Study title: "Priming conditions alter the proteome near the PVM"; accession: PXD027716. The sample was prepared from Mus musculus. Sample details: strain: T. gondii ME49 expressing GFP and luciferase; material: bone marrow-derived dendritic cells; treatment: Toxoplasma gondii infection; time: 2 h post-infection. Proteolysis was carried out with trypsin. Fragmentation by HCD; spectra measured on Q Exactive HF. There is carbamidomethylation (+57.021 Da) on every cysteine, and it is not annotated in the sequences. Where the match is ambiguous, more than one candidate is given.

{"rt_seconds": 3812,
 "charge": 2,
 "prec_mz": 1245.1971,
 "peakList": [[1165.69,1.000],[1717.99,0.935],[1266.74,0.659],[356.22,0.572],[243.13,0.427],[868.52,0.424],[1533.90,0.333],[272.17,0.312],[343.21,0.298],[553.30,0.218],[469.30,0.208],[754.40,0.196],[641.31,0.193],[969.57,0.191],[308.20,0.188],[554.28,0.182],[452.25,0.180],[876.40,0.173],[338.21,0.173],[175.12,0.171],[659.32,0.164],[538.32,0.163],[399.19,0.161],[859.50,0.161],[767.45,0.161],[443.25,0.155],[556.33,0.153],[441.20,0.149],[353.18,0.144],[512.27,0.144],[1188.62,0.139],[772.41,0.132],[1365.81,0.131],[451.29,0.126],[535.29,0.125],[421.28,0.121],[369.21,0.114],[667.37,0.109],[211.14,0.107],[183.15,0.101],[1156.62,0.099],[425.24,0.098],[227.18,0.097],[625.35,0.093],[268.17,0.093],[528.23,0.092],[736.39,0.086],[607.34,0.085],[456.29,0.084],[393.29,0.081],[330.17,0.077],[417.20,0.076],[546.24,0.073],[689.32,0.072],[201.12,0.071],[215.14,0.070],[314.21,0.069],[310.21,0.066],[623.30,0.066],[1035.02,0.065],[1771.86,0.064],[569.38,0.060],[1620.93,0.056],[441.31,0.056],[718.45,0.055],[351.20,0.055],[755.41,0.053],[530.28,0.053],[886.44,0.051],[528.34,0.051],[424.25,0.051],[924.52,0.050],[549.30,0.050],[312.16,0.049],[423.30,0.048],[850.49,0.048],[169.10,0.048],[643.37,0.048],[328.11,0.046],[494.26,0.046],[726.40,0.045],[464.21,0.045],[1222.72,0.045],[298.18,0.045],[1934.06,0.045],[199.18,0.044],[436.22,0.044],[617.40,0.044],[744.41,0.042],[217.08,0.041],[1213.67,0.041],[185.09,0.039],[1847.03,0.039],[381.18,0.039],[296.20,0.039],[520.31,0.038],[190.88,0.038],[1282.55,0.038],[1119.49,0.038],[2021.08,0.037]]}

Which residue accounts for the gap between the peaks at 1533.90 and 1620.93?
Taking the difference yields 87.03, in agreement with serine (S), residue mass 87.03.

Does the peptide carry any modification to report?
No modifications to list.

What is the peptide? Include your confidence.
ELILSSEPSPAVTPVTPTTLIAPR
Match probability: 99%

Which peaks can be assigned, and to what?
- internal PA, 169.10
- y1, 175.12
- internal PS, 185.09
- internal LI-28, 199.18
- internal LS, 201.12
- a2, 215.14
- internal SE, 217.08
- internal LI, 227.18
- b2, 243.13
- internal PAV, 268.17
- y2, 272.17
- internal ILS-18, 296.20
- internal VTP, 298.18
- internal ILS, 314.21
- b3-18, 338.21
- y3, 343.21
- internal PSPA, 353.18
- b3, 356.22
- internal PAVT, 369.21
- internal LSSE, 417.20
- a4, 441.31
- b4-18, 451.29
- internal PSPAV, 452.25
- y4, 456.29
- b4, 469.30
- a5, 528.34
- b5-18, 538.32
- internal PSPAVT, 553.30
- b5, 556.33
- y5, 569.38
- b6-18, 625.35
- b6, 643.37
- a7, 744.41
- b7-18, 754.40
- y15^2, 767.45
- b7, 772.41
- y17-18^2, 850.49
- y17^2, 859.50
- y8, 868.52
- y9, 969.57
- y11, 1165.69
- y12, 1266.74
- y13, 1365.81
- y15, 1533.90
- y16, 1620.93
- y17, 1717.99
- y18, 1847.03
- y19, 1934.06
- y20, 2021.08

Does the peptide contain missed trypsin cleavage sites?
None.

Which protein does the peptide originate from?
Sorting nexin-2 (Snx2, Q9CWK8), residues 89 to 112.

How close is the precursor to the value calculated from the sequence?
The m/z calculates to 1245.1967, so the error is +0.3 ppm.

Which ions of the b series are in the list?
b2, b3, b4, b5, b6 and b7.